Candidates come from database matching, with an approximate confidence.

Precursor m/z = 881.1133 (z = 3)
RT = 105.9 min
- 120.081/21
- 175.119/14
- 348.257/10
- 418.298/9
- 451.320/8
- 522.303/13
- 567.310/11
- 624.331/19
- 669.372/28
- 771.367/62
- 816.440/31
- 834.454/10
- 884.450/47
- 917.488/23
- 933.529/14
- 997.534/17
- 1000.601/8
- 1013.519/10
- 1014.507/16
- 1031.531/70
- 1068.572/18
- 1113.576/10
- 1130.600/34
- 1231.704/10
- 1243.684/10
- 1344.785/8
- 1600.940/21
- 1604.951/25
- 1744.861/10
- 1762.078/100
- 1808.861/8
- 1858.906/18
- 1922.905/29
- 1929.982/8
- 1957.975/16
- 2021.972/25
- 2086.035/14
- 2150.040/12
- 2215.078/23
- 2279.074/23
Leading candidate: [TMTpro]-TLEDAVNNIITFLGM[Oxidation]QPC[Carbamidomethyl]ER (prob. 60%)
Annotation: b5-H2O = 816.440 | imm. F = 120.081 | y1 = 175.119 | b6 = 933.529 | b5 = 834.454

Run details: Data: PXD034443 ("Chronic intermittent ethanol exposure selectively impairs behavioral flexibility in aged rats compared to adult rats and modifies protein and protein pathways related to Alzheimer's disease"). This one is from Rattus norvegicus. The sample: material: hippocampus; time: aged (70 weeks old at start); tmt mix: ethanol gavage and water gavage rats; fraction: 22. Proteins were digested with trypsin. MS used: Q Exactive HF.